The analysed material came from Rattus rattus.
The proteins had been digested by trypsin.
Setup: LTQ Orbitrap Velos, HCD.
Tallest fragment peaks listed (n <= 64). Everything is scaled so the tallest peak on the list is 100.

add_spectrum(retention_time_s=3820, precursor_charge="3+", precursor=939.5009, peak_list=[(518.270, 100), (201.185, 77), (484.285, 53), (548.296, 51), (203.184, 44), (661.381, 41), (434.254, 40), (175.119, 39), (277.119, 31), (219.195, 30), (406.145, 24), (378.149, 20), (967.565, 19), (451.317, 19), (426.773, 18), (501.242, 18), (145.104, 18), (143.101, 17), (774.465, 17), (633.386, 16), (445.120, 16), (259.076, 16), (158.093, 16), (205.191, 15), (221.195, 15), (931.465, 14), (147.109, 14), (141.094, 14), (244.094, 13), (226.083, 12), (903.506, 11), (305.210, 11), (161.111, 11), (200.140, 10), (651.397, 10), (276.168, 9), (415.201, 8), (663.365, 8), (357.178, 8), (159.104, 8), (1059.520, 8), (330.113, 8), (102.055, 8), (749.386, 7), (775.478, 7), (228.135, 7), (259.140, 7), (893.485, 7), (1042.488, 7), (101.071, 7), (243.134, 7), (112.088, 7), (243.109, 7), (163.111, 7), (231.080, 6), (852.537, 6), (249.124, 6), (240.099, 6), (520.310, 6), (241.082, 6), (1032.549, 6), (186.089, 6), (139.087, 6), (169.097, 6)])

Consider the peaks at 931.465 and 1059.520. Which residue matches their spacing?
The gap amounts to 128.055; the matching residue is glutamine (Q) at residue mass 128.059.

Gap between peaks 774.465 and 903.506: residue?
The two peaks differ by 129.041; this matches glutamate (E), residue mass 129.043.

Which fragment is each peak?
175.119 (y1+) | 276.168 (y2+) | 518.270 (y4+) | 931.465 (y8+) | 1059.520 (y9+) | 434.254 (b1+) | 548.296 (b2+) | 661.381 (b3+) | 774.465 (b4+) | 903.506 (b5+) | 1032.549 (b6+) | 158.093 (y1-NH3+) | 259.140 (y2-NH3+) | 501.242 (y4-NH3+) | 1042.488 (y9-NH3+) | 520.310 (a2+) | 633.386 (a3+) | 357.178 (QID internal) | 101.071 (immonium Q) | 102.055 (immonium E) | 112.088 (immonium R-NH3) | 305.210 (cleaved tag) | 775.478 (b4+ isotope)

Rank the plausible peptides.
[iTRAQ8plex]-ENLLEEQGSIALRQGQIDNQTR, 99%

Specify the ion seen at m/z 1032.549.
m/z 1032.549: b6+, the first 6 residues (ENLLEE), charge 1+.

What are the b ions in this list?
b1, b2, b3, b4, b5 and b6.

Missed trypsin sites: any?
1 (after R13).

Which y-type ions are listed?
y1, y2, y4, y8 and y9.